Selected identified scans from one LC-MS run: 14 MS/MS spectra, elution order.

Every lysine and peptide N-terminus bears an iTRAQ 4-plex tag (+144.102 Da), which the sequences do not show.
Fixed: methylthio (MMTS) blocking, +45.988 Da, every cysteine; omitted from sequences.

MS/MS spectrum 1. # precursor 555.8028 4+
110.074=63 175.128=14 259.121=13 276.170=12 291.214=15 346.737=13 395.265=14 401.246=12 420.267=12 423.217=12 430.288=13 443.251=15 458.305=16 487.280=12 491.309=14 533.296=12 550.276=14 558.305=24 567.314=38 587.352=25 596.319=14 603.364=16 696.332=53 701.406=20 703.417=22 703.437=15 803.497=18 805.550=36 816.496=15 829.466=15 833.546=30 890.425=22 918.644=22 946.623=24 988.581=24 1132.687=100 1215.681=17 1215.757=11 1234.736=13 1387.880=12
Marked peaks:
- b7, 1132.687
- imm H, 110.074
- y5, 696.332
- b4, 833.546
- y7, 890.425
- b3-NH3, 703.437
- y2, 276.170
- b8-H2O, 1215.757
Assignment: RKFIIADTPGHEQYTR (probable, 90%)
Molecular formula: C94[13C]6H158N28[15N]2O27; Calculated mass: 2219.2055 Da; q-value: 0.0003; Neutral mass: 2219.182 Da; Residues the ladder does not order: R1-I4, I5-D7, T8-P9, G10-H11, E12-Y14, T15-R16

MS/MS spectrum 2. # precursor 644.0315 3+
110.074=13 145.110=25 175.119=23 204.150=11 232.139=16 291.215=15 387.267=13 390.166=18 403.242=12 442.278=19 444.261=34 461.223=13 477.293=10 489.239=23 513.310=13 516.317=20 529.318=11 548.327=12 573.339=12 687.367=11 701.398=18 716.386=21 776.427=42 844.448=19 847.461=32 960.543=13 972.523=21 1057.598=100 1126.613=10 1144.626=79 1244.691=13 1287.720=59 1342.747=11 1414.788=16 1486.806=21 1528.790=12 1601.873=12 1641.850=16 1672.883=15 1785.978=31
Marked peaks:
- b3, 444.261
- whole tag, 145.110
- y1, 175.119
- y8, 972.523
- y6, 716.386
- y11, 1486.806
- y4, 516.317
- y7, 844.448
- b10, 1414.788
- y13, 1672.883
- y9, 1244.691
- y12, 1601.873
- internal-KQQ, 529.318
- y10++, 687.367
Assignment: LADLEKQQAEILDR (secure, 99%)
Molecular formula: C78[13C]6H144N22[15N]2O27; Calculated mass: 1929.0775 Da; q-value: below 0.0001; Taxon: Acidithiobacillus ferrooxidans; Neutral mass: 1929.073 Da; Residues the ladder does not order: A9-E10, I11-D13

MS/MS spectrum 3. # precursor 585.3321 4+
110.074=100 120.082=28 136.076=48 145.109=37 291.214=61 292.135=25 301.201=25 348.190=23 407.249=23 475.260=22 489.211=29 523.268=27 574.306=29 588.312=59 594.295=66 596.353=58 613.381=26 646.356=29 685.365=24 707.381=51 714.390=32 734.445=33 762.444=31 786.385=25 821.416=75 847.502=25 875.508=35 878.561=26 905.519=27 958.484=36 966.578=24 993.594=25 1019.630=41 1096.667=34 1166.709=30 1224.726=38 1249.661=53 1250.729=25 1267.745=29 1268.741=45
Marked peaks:
- imm H, 110.074
- y7, 821.416
- y5, 594.295
- b5-NH3, 596.353
- y6, 707.381
- imm Y, 136.076
- b9, 1019.630
- whole tag, 145.109
- y8, 958.484
- b10, 1166.709
- b11, 1267.745
- imm F, 120.082
- y4, 523.268
- b5, 613.381
- b11-NH3, 1250.729
- internal-LAY, 348.190
Assignment: IGAARPPVLFTIHNLAYQGR (probable, 90%)
Molecular formula: C105[13C]3H172N31[15N]O26; Calculated mass: 2337.3192 Da; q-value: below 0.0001; Taxon: Acidithiobacillus ferrooxidans; Neutral mass: 2337.299 Da; Residues the ladder does not order: I1-R5, P6-L9, Y17-R20

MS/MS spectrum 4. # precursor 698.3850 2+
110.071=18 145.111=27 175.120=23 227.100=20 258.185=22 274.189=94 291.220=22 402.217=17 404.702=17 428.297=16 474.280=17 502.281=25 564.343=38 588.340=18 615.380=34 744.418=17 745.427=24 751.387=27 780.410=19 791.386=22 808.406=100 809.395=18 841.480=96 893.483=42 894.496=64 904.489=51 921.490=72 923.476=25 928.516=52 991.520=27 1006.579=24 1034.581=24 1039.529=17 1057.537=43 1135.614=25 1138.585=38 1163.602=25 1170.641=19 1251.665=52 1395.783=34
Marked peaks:
- y8, 904.489
- y4, 564.343
- y10, 1138.585
- precursor, 1395.783
- y9, 991.520
- y1, 175.120
- b3-H2O, 474.280
Assignment: LFSPGADYLLR (probable, 90%)
Molecular formula: C63[13C]3H102N15[15N]O17; Calculated mass: 1394.7680 Da; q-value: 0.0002; Taxon: Acidithiobacillus ferrooxidans; Neutral mass: 1394.755 Da; Residues the ladder does not order: P4-D7, Y8-L10

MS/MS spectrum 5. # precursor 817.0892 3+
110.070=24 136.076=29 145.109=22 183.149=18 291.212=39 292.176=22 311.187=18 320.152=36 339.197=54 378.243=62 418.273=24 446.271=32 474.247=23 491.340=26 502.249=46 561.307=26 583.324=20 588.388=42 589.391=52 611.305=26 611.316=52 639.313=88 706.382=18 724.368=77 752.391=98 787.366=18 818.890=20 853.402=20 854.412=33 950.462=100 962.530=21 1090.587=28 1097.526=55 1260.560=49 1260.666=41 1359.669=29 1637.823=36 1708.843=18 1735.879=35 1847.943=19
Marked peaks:
- y8, 950.462
- b5, 752.391
- b4, 639.313
- y6, 724.368
- y9, 1097.526
- a4, 611.316
- b3, 502.249
- imm Y, 136.076
- y11, 1359.669
- b8, 1090.587
- y5, 561.307
- imm H, 110.070
- whole tag, 145.109
- b7, 962.530
- y7, 853.402
- b13-NH3, 1708.843
Assignment: GHYHLPIQVYFPEYGTVER (secure, 99%)
Molecular formula: C113[13C]3H165N28[15N]O30; Calculated mass: 2448.2348 Da; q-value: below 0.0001; Taxon: Acidithiobacillus ferrooxidans; Neutral mass: 2448.246 Da; Residues the ladder does not order: G1-Y3, P6-I7, V9-Y10, G15-R19

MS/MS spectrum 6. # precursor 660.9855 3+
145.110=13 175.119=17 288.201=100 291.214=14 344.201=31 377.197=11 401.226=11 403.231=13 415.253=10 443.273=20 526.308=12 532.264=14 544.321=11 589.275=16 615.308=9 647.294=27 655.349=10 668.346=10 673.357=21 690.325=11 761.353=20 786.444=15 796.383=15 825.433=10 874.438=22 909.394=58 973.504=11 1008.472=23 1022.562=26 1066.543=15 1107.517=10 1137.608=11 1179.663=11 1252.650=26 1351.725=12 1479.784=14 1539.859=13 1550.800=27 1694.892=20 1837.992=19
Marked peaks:
- b7, 909.394
- b5, 647.294
- b8, 1008.472
- y8, 874.438
- y7, 761.353
- y1, 175.119
- y5, 589.275
- b4, 532.264
- whole tag, 145.110
- y3, 377.197
- y6, 690.325
- y9, 973.504
- b3, 401.226
- b9, 1107.517
Assignment: AGQMDFDVVIATPDAMR (secure, 99%)
Molecular formula: C82[13C]3H137N22[15N]O27S2; Calculated mass: 1979.9567 Da; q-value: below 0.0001; Taxon: Acidithiobacillus ferrooxidans; Neutral mass: 1979.935 Da; Residues the ladder does not order: A1-Q3, F6-D7, P13-D14, A15-M16

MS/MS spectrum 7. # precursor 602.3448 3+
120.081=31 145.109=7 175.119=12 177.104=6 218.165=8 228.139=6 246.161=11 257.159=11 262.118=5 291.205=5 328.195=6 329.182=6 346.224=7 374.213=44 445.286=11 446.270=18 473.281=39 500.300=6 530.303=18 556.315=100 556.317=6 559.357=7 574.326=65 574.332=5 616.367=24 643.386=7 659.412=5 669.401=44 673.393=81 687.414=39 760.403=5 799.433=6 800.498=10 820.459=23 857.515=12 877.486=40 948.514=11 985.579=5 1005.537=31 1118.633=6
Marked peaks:
- y7, 673.393
- b2, 374.213
- b5-H2O, 669.401
- y9, 877.486
- b5, 687.414
- b3, 473.281
- y11, 1005.537
- imm F, 120.081
- y6, 616.367
- y8, 820.459
- y4, 446.270
- y1, 175.119
- b7, 857.515
- b1, 246.161
- a3, 445.286
- y2-NH3, 257.159
- y10, 948.514
- b6, 800.498
- a1, 218.165
- y5, 559.357
- whole tag, 145.109
- a2, 346.224
- y3-NH3, 328.195
- b4-H2O, 556.317
- y12, 1118.633
- internal-QVT, 329.182
- b4, 574.332
- b9, 985.579
- internal-GFG, 262.118
Assignment: TQVTIIGAGFGGLTAVR (secure, 99%)
Molecular formula: C78[13C]3H137N22[15N]O23; Calculated mass: 1804.0329 Da; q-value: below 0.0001; Taxon: Acidithiobacillus ferrooxidans; Neutral mass: 1804.013 Da; Residues the ladder does not order: T14-V16

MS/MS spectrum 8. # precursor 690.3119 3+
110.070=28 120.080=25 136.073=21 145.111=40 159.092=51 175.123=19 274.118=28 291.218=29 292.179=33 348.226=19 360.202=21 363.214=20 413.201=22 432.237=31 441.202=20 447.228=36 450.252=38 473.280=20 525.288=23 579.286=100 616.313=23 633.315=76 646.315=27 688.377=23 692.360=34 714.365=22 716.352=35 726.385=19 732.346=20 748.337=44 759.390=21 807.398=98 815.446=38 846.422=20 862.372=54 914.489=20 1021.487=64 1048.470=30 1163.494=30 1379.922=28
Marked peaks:
- b4, 579.286
- b6, 807.398
- y5, 633.315
- b8, 1021.487
- y7, 862.372
- imm W, 159.092
- y6, 748.337
- whole tag, 145.111
- b3, 450.252
- y4, 447.228
- b5, 692.360
- b1, 292.179
- b3-H2O, 432.237
- y8, 1048.470
- y9, 1163.494
- internal-WS, 274.118
- imm F, 120.080
- y3, 360.202
- b2, 363.214
Assignment: FASELDVDWNDWSNAR (secure, 99%)
Molecular formula: C89[13C]3H129N24[15N]O30; Calculated mass: 2067.9408 Da; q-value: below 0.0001; Taxon: Acidithiobacillus ferrooxidans; Neutral mass: 2067.914 Da; Residues the ladder does not order: N14-R16

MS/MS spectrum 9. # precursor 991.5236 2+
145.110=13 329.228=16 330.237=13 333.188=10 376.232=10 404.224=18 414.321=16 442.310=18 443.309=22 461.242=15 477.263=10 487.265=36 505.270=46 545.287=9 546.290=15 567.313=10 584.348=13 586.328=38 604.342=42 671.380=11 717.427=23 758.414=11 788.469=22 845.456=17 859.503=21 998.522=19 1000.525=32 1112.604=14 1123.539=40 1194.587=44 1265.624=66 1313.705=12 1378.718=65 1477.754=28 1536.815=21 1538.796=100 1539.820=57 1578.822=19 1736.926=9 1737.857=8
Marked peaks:
- y13, 1265.624
- y14, 1378.718
- b4, 505.270
- y12, 1194.587
- b5, 604.342
- y11, 1123.539
- b5-H2O, 586.328
- b4-H2O, 487.265
- y15, 1477.754
- b6, 717.427
- b7, 788.469
- b8, 859.503
- y16, 1578.822
- b3, 404.224
- y9, 845.456
- y6, 584.348
- whole tag, 145.110
- y7, 671.380
- y8, 758.414
- a3, 376.232
- b2, 333.188
- b17, 1736.926
Assignment: TSATVIAAMFSSSPVAAAR (secure, 99%)
Molecular formula: C83[13C]3H144N23[15N]O27S; Calculated mass: 1981.0424 Da; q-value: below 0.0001; Neutral mass: 1981.033 Da; Residues the ladder does not order: T1-S2, M9-F10, P14-A17, A18-R19

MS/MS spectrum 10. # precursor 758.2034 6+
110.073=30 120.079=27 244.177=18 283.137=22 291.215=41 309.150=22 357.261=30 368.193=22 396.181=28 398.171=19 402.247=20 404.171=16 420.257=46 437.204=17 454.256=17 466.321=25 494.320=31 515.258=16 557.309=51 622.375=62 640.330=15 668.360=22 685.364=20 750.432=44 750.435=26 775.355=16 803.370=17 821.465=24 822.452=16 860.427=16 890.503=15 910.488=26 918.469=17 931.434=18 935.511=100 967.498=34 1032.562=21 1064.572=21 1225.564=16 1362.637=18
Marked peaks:
- b7, 935.511
- b4, 622.375
- y3, 557.309
- y2, 420.257
- y1, 291.215
- y7, 967.498
- b3, 494.320
- b2, 357.261
- imm H, 110.073
- imm F, 120.079
- y6, 910.488
- b5, 750.435
- a3, 466.321
- b6, 821.465
- internal-ANP, 283.137
- y4-NH3, 668.360
- y8, 1064.572
- b8, 1032.562
- y4, 685.364
- y2-H2O, 402.247
- b1, 244.177
- y16++, 860.427
Assignment: VIHQQANPFPPNSPFYQFFHHFMAPGQGGGPGPQQHEK (probable, 90%)
Molecular formula: C205[13C]6H295N57[15N]2O53S; Calculated mass: 4543.2065 Da; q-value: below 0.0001; Taxon: Acidithiobacillus ferrooxidans; Neutral mass: 4543.177 Da; Residues the ladder does not order: F9-F22, M23-G30, P33-Q34

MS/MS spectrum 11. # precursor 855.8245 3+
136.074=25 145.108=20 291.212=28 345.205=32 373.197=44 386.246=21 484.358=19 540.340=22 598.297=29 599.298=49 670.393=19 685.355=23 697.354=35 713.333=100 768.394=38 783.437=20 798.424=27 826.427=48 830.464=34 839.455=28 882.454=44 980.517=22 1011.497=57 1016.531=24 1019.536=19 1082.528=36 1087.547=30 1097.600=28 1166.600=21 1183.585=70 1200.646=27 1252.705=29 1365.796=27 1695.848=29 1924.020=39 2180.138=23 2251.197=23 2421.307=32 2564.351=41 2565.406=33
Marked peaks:
- y8, 830.464
- y11, 1087.547
- b12, 1252.705
- b13, 1365.796
- y16-NH3++, 798.424
- y12, 1200.646
- y10, 1016.531
- y23, 2251.197
- y22, 2180.138
- b3, 386.246
- whole tag, 145.108
Assignment: GLAAATARPEAVILAADTVVALGDR (probable, 90%)
Molecular formula: C109[13C]3H193N32[15N]O35; Calculated mass: 2564.4408 Da; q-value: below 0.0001; Taxon: Acidithiobacillus ferrooxidans; Neutral mass: 2564.452 Da; Residues the ladder does not order: G1-L2, A4-V12, A16-D17, T18-R25

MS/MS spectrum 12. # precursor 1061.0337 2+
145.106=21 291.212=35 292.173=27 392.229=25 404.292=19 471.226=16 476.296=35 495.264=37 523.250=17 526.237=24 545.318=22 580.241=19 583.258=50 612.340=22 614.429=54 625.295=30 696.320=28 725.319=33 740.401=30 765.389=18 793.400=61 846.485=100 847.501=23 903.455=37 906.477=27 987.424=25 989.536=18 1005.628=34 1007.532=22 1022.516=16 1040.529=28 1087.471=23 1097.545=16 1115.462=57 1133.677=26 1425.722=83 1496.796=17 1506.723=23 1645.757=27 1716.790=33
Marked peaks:
- y8, 846.485
- y13, 1425.722
- b3, 476.296
- y16, 1716.790
- b4, 625.295
- b1, 292.173
- y15, 1645.757
- internal-PGFYD, 580.241
Assignment: FIACAPGFYDPVLYAAGR (probable, 90%)
Molecular formula: C97[13C]3H145N22[15N]O24S2; Calculated mass: 2120.0345 Da; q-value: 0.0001; Taxon: Acidithiobacillus ferrooxidans; Neutral mass: 2120.053 Da; Residues the ladder does not order: P6-D10, P11-R18

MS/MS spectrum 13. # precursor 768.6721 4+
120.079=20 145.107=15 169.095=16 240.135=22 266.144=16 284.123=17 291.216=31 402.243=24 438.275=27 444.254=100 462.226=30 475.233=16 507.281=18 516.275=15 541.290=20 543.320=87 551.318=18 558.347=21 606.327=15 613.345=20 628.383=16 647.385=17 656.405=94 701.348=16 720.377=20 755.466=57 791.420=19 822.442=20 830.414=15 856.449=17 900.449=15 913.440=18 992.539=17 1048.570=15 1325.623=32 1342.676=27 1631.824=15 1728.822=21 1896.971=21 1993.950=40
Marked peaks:
- b3, 444.254
- b5, 656.405
- b4, 543.320
- b6, 755.466
- y11-NH3, 1325.623
- y11, 1342.676
- y3, 402.243
- y17, 1896.971
- y15, 1728.822
- y4, 558.347
- imm F, 120.079
- y7-NH3, 856.449
- internal-PA, 169.095
- y16++, 900.449
- whole tag, 145.107
- y14, 1631.824
Assignment: LADVLVPLLPPAPAAFPEDQVTDRNLR (probable, 90%)
Molecular formula: C137[13C]3H227N36[15N]O40; Calculated mass: 3070.6937 Da; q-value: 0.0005; Taxon: Acidithiobacillus ferrooxidans; Neutral mass: 3070.659 Da; Residues the ladder does not order: L1-D3, P7-P10, A14-F16, P17-D23, N25-R27

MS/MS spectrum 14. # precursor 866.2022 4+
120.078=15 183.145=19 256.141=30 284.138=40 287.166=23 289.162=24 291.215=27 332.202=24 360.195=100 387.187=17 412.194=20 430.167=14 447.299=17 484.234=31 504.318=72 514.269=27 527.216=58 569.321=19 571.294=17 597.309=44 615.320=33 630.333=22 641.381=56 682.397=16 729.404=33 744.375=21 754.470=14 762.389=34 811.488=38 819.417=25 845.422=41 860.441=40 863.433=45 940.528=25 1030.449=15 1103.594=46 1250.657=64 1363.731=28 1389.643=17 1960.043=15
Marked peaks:
- b3, 360.195
- y4, 504.318
- y10, 1250.657
- y5, 641.381
- y9, 1103.594
- b8, 863.433
- b6-H2O, 597.309
- b8-H2O, 845.422
- internal-PW, 284.138
- y7, 811.488
- b7, 762.389
- b6, 615.320
- internal-PLGTD, 484.234
- internal-PW-CO, 256.141
- y11, 1363.731
- y1, 291.215
- b5, 514.269
- y8, 940.528
- a3, 332.202
- b2, 289.162
- b7-H2O, 744.375
- internal-PWQ, 412.194
- b12, 1389.643
- y3, 447.299
- internal-LGTD, 387.187
- y17, 1960.043
- imm F, 120.078
- y6, 754.470
- internal-WQD, 430.167
Assignment: GSAPGTFTPWQDIPLGTDLLFYEGLHGGVK (secure, 99%)
Molecular formula: C156[13C]6H241N37[15N]2O45; Calculated mass: 3460.7911 Da; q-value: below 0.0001; Taxon: Acidithiobacillus ferrooxidans; Neutral mass: 3460.780 Da; Residues the ladder does not order: G1-S2, P4-G5, P9-D12, P14-L19, G28-V29

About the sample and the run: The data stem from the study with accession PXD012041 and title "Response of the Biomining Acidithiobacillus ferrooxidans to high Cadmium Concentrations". Derived from Acidithiobacillus ferrooxidans ATCC 53993. The sample: strain: ATCC 53993; material: cells; itraq mix: control (114), adapted to 100 mM CdSO4 (115), 60 min shock in 75 mM CdSO4 (116). Peptides were produced with trypsin as the protease. Spectrometer: TripleTOF 5600.